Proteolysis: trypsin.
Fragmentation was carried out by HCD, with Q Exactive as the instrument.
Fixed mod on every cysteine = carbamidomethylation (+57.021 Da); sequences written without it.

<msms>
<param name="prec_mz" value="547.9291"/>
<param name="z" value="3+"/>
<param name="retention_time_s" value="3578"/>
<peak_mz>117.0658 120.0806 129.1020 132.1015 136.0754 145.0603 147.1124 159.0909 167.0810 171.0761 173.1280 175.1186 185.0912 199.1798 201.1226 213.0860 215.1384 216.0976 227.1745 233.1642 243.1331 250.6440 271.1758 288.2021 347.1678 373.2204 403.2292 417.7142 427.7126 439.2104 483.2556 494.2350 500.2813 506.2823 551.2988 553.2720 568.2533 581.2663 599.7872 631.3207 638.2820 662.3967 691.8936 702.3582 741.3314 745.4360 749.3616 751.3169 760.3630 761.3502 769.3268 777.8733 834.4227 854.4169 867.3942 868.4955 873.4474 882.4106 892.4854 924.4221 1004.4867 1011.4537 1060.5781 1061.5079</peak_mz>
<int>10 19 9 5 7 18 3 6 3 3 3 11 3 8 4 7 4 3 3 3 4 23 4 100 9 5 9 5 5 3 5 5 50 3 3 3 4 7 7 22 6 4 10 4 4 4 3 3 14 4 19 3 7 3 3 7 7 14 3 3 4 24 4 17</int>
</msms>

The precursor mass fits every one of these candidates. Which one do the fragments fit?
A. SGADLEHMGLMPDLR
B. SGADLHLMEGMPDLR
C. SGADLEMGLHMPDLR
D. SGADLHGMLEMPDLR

D. Series b and y, matched ions: 12 for A, 14 for B, 12 for C and 20 for D.

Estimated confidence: very strong, 99%
Assignments: a2 (117.07), b2 (145.06), y1 (175.12), internal PD-CO (185.09), internal PD (213.09), internal LE-CO (215.14), b3 (216.10), internal LE (243.13), y4 2+ (250.64), y2-NH3 (271.18), y2 (288.20), y3 (403.23), internal LHGM (439.21), y4-NH3 (483.26), y8-NH3 2+ (494.24), y4 (500.28), a6 (553.27), b6 (581.27), y10 2+ (599.79), y5 (631.32), b7 (638.28), a8 (741.33), y13 2+ (749.36), b8-H2O (751.32), y6 (760.36), b8 (769.33), y14 2+ (777.87), a9 (854.42), y7 (873.45), b9 (882.41), y8 (1004.49), b10 (1011.45), y9 (1061.51)